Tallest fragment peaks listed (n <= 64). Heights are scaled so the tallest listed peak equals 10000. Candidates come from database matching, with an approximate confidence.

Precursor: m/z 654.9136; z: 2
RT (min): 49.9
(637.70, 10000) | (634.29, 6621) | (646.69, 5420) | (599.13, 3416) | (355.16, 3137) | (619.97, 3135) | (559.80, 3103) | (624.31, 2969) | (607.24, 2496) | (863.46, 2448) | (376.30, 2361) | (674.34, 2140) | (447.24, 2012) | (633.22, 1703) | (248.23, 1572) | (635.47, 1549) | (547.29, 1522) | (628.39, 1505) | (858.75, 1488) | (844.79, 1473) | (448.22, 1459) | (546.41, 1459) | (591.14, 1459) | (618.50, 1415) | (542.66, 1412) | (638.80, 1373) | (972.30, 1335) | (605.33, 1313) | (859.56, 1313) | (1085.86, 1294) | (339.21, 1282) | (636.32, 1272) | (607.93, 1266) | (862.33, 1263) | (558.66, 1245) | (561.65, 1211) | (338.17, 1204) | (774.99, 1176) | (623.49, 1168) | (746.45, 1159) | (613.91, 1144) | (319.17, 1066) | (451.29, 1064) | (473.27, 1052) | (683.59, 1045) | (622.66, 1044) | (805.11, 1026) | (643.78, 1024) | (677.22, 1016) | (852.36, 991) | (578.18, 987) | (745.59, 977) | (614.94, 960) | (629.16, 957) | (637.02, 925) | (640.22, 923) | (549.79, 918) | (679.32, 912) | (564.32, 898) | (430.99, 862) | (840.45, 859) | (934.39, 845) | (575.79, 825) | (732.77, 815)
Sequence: SHLIIAQVAK[TMT6plex], very strong
Mods: a TMT 6/10/11-plex tag on K10
Calculated monoisotopic mass: 1307.8128 Da
Precursor error: -0.1 ppm
Explained intensity: 14%
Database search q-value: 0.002
Protein's organism: Homo sapiens
Precursor neutral mass: 1307.813 Da
Annotated peaks: 338.17 [b3], 376.30 [y1], 447.24 [y2], 451.29 [b4], 546.41 [y3], 564.32 [b5], 674.34 [y4], 745.59 [y5], 746.45 [b7-NH3], 858.75 [y6]

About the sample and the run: The sample material stems from Homo sapiens. Exploratory study of the host proteome in bronchoalveolar lavage fluid supernatant from tuberculosis patients, comparing active pretreatment TB cases with clinically cured patients at the end of standard 6-month therapy (one of whom later relapsed). All ten patient samples were multiplexed in a single TMT 10-plex set and fractionated into 10 fractions before LC-MS. Conditions of this sample: material: bronchoalveolar lavage fluid supernatant; mixed groups: active TB pretreatment and end of treatment in one TMT set; extract: albumin and IgG depleted, C18 StageTip fractionated peptides; fraction: fraction 10. Cleaved with trypsin. The instrument in this experiment was Orbitrap Fusion Lumos; ions were fragmented by CID. Fragment tolerance: 0.5 m/z.